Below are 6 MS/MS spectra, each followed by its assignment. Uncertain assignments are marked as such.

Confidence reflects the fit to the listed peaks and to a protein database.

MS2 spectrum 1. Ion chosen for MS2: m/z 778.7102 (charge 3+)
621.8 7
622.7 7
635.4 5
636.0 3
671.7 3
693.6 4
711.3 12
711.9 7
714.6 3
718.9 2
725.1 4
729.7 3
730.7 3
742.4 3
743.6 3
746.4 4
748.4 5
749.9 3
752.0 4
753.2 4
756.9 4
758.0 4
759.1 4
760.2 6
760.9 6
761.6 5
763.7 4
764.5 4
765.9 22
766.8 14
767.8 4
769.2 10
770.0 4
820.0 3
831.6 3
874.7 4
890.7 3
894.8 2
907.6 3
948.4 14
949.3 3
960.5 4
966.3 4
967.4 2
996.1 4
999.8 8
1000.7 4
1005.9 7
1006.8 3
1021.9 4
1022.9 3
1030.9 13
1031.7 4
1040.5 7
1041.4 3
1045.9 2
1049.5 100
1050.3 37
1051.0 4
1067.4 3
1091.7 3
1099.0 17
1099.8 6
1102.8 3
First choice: HVSDFN(deam)EFDLQAELREEVR
Assignment confidence: possible, 60%
Could also be: HVSDFNEFDLQ(deam)AELREEVR (unlikely, 15%); HVSDFNEFDLQAELREEVR at M+1 (unlikely, 10%)
Either deamidation, or the instrument picked a heavier isotope.
Peak annotations for the leading candidate:
| m/z | ion |
|---|---|
| 948.4 | y15(2+) |
| 1049.5 | y17(2+) +SD |
| 1099.0 | y18(2+) +V |
| 1030.9 | b17(2+) |

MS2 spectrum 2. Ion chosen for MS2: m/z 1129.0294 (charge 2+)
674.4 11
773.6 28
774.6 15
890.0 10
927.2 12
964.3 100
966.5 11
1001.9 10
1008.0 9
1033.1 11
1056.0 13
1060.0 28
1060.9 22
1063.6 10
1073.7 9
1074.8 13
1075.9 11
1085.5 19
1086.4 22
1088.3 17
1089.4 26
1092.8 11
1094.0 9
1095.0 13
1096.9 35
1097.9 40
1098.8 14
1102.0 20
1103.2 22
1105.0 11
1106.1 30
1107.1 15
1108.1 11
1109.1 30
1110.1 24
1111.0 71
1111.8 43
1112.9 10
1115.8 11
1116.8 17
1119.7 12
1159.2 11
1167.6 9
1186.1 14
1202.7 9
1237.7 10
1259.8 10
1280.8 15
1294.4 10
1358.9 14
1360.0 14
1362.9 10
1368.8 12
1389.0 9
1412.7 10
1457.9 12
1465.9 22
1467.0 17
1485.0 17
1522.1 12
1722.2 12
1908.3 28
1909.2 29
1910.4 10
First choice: HPNADSLYVEEIDVGEDTPR at M+1
Assignment confidence: confident, 99%
Share of listed intensity explained: 10%
Cleavages seen: 4 of 19
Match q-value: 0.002
Peak annotations:
| m/z | ion |
|---|---|
| 674.4 | y6 |
| 773.6 | y7 +V |
| 1060.0 | y19(2+) |
| 1368.8 | b12 |
| 1237.7 | b11-18 |
| 1119.7 | parent-18(2+) |
| 774.6 | y7 13C |

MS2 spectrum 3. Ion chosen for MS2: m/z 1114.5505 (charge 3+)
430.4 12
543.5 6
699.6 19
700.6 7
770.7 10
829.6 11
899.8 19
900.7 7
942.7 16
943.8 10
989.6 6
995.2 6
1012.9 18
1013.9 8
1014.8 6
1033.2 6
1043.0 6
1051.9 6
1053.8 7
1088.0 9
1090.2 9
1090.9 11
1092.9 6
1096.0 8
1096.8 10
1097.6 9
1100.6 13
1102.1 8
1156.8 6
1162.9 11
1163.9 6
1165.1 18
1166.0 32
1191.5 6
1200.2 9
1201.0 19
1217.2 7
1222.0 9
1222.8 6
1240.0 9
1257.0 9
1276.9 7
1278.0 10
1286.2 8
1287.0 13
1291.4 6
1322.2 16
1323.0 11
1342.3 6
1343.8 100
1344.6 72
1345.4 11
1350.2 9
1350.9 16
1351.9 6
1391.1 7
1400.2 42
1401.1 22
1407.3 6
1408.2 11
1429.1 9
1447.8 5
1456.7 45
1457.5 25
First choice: ILASEWEIGYNAM(ox)TDVYENLLEAGVIDPAK at M+1
Assignment confidence: possible, 45%
Could also be: ILASEWEIGYN(deam)AM(ox)TDVYENLLEAGVIDPAK (unlikely, 35%); ILASEWEIGYNAM(ox)TDVYEN(deam)LLEAGVIDPAK (unlikely, 5%)
Either deamidation, or the instrument picked a heavier isotope.
Peak annotations for the leading candidate:
| m/z | ion |
|---|---|
| 430.4 | y4 |
| 543.5 | y5 +I |
| 699.6 | y7 +GV |
| 770.7 | y8 +A |
| 899.8 | y9 +E |
| 1012.9 | y10 +L |
| 1240.0 | y12 +NL |
| 1033.2 | y19(2+) |
| 1090.2 | y20(2+) +N |
| 1200.2 | y22(2+) +GY |
| 1257.0 | y23(2+) +I |
| 829.6 | b7 |
| 942.7 | b8 +I |
| 1276.9 | b11 +GYN |
| 1051.9 | b18(2+) |
| 1165.1 | b20(2+) +NL |
| 1222.0 | b21(2+) +L |
| 1286.2 | b22(2+) +E |
| 1350.2 | b24(2+) +AG |
| 1191.5 | y22-18(2+) |
| 1391.1 | b25-18(2+) |
| 1162.9 | b10 or y21-18(2+) |
| 900.7 | y9 13C |
| 943.8 | b8 13C |
| 1013.9 | y10 13C |

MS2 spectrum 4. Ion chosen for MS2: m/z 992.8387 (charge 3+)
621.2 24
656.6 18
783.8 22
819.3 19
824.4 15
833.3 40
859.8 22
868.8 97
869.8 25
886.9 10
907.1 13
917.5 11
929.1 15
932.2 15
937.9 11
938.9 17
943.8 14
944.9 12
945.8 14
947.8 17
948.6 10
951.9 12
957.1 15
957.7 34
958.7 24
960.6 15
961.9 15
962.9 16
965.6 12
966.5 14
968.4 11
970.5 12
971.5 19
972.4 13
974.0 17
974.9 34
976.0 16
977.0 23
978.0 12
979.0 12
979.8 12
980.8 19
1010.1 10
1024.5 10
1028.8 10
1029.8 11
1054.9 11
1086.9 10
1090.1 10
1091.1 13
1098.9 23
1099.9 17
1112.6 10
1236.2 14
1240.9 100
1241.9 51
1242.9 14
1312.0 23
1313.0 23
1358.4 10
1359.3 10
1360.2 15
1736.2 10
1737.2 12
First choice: AQEVLTHPWIM(ox)EGGVAPDAPIDSAVLSR at M+1
Assignment confidence: unlikely, 25%
Peak annotations:
| m/z | ion |
|---|---|
| 957.7 | y9 |
| 1028.8 | y10 +A |
| 1240.9 | y12 +PD |
| 621.2 | y12(2+) |
| 1312.0 | y13 +A |
| 656.6 | y13(2+) |
| 783.8 | b14(2+) |
| 833.3 | b15(2+) +V |
| 1736.2 | b16 +A |
| 868.8 | b16(2+) |
| 917.5 | b17(2+) +P |
| 974.9 | b18(2+) +D |
| 1010.1 | b19(2+) +A |
| 859.8 | b16-18(2+) or b8-17 |
| 958.7 | y9 13C |
| 1241.9 | y12 13C |
| 1313.0 | y13 13C |
| 1737.2 | b16 13C |

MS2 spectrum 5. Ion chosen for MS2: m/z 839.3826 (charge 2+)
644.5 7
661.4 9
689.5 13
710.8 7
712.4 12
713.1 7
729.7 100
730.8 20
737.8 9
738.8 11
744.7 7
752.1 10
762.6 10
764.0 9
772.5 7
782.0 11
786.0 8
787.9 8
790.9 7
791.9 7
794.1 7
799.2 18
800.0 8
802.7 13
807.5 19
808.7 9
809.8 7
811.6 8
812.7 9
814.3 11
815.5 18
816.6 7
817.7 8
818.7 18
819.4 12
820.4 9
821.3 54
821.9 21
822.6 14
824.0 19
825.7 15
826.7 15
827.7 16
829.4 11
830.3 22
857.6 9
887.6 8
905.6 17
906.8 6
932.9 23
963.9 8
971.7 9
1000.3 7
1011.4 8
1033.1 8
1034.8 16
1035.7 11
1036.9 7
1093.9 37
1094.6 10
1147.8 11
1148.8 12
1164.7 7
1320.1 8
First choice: DGVEELEDQEEGVTK at M+1
Assignment confidence: possible, 45%
Peak annotations:
| m/z | ion |
|---|---|
| 905.6 | y8 |
| 906.8 | y8 13C |

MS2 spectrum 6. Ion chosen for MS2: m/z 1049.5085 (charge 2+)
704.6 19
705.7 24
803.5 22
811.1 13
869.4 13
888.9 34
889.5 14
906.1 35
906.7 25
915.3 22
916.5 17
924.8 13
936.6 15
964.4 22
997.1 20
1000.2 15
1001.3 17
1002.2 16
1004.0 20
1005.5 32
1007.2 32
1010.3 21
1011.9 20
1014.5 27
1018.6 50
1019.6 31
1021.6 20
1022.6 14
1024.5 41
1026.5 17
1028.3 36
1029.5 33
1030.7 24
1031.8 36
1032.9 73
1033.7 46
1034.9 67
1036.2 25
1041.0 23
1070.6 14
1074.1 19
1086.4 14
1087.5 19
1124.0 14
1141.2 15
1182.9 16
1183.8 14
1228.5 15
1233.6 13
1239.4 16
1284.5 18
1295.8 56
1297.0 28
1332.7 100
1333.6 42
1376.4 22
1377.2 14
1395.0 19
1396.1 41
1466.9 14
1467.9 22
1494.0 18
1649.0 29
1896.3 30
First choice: not identified

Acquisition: Sample origin: Selaginella moellendorffii. Digestion: trypsin. Instrument | Orbitrap Fusion Lumos. Fragment m/z values are accurate only to about 0.5.